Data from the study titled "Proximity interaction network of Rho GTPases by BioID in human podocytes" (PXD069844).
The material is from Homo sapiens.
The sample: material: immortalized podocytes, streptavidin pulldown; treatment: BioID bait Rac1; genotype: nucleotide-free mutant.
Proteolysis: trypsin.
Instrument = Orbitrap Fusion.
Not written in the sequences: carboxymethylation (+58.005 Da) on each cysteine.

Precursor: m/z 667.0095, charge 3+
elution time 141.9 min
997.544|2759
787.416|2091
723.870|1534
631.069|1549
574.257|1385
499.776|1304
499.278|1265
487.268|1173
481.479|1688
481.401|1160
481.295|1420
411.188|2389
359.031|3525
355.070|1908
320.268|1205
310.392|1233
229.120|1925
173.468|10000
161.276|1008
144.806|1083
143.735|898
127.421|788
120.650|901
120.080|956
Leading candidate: [Gln->pyro-Glu]-QALDYVELSPLTQASPQR (prob. 0.90)
Mods: cyclisation to pyroglutamate on the N-terminus | Formula: C88H139N23O30 | Theoretical neutral mass: 1998.0058 Da | Matched intensity: 27% | Backbone bonds with an ion: 5 of 17 | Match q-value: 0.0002 | Species: Homo sapiens | Precursor neutral mass: 1998.007 Da | Stretches of unproven order: Q1-D4, V6-S9, P10-L11, T12-A14, S15-R18
Identified fragments:
487.268,y4
787.416,y7
997.544,y9
499.278,y9^2
411.188,b4
574.257,b5
499.776,y9^2+i